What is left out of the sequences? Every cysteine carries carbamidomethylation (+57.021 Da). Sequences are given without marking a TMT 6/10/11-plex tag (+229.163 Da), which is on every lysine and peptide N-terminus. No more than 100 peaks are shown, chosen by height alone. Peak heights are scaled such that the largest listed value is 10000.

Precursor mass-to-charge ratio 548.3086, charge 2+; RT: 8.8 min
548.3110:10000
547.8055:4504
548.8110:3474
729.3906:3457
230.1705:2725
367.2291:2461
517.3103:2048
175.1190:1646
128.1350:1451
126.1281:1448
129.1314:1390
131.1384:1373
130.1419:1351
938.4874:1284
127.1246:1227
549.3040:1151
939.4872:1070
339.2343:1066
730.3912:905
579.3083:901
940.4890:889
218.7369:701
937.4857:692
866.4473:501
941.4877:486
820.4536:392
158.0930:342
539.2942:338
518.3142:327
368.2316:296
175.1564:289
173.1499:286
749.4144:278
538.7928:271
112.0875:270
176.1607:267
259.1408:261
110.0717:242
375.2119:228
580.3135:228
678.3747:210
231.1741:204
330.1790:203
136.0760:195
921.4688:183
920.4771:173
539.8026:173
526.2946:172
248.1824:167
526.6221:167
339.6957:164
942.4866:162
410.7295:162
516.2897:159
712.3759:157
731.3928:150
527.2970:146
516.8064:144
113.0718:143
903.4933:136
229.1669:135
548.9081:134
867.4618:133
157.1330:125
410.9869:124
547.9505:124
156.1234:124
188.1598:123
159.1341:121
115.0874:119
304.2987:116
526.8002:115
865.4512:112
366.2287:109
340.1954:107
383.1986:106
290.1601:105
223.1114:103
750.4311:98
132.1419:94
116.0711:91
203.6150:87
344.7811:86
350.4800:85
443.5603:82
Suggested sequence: HPDVAATR (fairly confident, 95%)
Modified residues: only the fixed ones; Molecular formula: C44[13C]4H79N14[15N]O14; Calculated monoisotopic mass: 1094.6035 Da; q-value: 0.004; Precursor neutral mass: 1094.603 Da
Assigned peaks:
110.0717  imm H
112.0875  imm R-17
126.1281  tag reporter
127.1246  tag reporter
128.1350  tag reporter
129.1314  tag reporter
130.1419  tag reporter
131.1384  tag reporter
132.1419  tag reporter 13C
158.0930  y1-17
175.1190  y1
230.1705  whole tag
231.1741  whole tag 13C
259.1408  y2-17
330.1790  y3-17
339.2343  a1
339.6957  b4^2+
340.1954  b4^2+ 13C
367.2291  b1
368.2316  b1 13C
375.2119  b5^2+
410.7295  b6^2+
517.3103  y5
518.3142  y5 13C
548.3110  p^2+
548.8110  p^2+ 13C
579.3083  b3
580.3135  b3 13C
678.3747  b4
729.3906  y7
730.3912  y7 13C
731.3928  y7 13C2
749.4144  b5
820.4536  b6
903.4933  b7-18

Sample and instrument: The sample material stems from Rattus norvegicus. The sample: material: adenohypophysis; multiplexed conditions: negative control and GnRH (gonadorelin) treated. For digestion, trypsin was used. Data were collected with HCD fragmentation on Q Exactive HF.